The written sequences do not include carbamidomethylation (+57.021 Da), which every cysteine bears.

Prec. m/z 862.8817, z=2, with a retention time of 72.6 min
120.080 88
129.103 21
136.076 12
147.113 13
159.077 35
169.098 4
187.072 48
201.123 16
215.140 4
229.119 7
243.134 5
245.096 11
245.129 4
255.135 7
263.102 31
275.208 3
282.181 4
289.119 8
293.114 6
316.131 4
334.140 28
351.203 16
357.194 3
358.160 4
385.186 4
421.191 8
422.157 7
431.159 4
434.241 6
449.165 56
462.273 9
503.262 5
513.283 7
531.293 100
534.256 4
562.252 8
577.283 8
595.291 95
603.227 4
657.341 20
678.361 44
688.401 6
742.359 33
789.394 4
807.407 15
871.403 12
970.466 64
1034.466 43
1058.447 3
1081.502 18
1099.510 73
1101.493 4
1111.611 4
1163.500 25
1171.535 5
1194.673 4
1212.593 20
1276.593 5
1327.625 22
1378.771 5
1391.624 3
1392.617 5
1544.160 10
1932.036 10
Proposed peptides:
1) DAFDIEYEFPM[Oxidation]GFK, secure, 99%
Modified residues: oxidation on M11; Intensity explained: 86%; Bond coverage: 10 of 13; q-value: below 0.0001; Source protein: Glycine--tRNA ligase (glyQS, A0A0B7GZ58); Position in protein: 255-268; Residues whose order the peaks leave open: D1-A2, P10-M11, G12-F13
Peak assignments: 531.293 y5-CH4SO | 595.291 y5 | 120.080 F immonium | 1099.510 y9-CH4SO | 970.466 y8-CH4SO | 449.165 b4 | 187.072 b2 | 678.361 y6-CH4SO | 1034.466 y8 | 159.077 a2 | 742.359 y6 | 263.102 int. FD | 334.140 b3 | 1163.500 y9 | 1327.625 y11-CH4SO | 129.103 y1-H2O | 1212.593 y10-CH4SO | 351.203 y3 | 201.123 int. DI-CO | 807.407 y7-CH4SO | 147.113 y1 | 871.403 y7 | 136.076 Y immonium | 245.096 int. PM[Oxidation] | 562.252 b5 | 422.157 int. EYE | 229.119 int. DI | 293.114 int. EY | 434.241 y4-CH4SO | 243.134 int. IE | 1276.593 y10 | 1392.617 y11 isotope | 358.160 int. DIE | 431.159 b4-H2O | 215.140 int. IE-CO | 245.129 int. FP | 316.131 b3-H2O | 534.256 a5 | 1391.624 y11

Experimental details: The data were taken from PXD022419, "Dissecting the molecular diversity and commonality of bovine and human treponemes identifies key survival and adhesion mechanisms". Recorded for this sample: organism: Treponema phagedenis; material: cell pellet. Proteins were proteolysed with trypsin. MS/MS acquired on Q Exactive.